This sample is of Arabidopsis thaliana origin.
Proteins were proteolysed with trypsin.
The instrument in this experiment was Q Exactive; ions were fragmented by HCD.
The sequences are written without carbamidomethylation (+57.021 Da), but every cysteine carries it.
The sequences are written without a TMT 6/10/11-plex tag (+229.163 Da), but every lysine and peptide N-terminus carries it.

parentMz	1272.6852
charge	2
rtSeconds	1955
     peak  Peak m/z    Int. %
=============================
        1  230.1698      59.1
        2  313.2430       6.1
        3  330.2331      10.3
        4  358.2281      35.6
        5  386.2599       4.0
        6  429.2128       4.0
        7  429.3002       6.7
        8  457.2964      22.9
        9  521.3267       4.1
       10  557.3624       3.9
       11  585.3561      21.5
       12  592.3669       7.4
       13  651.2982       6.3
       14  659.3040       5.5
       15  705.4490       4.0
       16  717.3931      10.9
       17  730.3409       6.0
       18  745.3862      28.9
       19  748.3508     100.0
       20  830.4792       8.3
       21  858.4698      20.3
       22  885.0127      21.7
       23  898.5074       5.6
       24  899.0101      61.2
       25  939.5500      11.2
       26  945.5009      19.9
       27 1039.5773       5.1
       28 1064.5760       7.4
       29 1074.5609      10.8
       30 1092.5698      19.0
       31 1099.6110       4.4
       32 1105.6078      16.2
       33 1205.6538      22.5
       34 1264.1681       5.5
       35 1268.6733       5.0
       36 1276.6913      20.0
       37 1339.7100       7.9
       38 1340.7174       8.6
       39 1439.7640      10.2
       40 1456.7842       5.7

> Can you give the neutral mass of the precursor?
Computed: 2543.356 Da. Method: (m/z − 1.00728) × 2.

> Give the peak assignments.
y6 = 651.2982, y7 +P = 748.3508, y8 +K = 1105.6078, y9 +Y = 1268.6733, y10 +A = 1339.7100, b1 +Q = 358.2281, b2 +V = 457.2964, b3 +Q = 585.3561, b4 +C = 745.3862, b5 +I = 858.4698, b6 +S = 945.5009, b7 +F = 1092.5698, b8 +I = 1205.6538, b9 +A = 1276.6913, b10 +Y = 1439.7640, b11 2+ +K = 899.0101, b14 2+ +PPS = 1039.5773, y7-H2O = 730.3409, b7-H2O = 1074.5609, a1 = 330.2331, a2 = 429.3002, a3 = 557.3624, a4 = 717.3931, a5 = 830.4792, a7 = 1064.5760, precursor-NH3 2+ = 1264.1681, int(PPSF) = 429.2128, int(YK) = 521.3267, int(AYK) = 592.3669, int(PPSFTE) = 659.3040, int(IAYK) = 705.4490, tag ion = 230.1698, y10 M+1 = 1340.7174

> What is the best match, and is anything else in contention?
{"QVQCISFIAYKPPSFTEA": 0.99}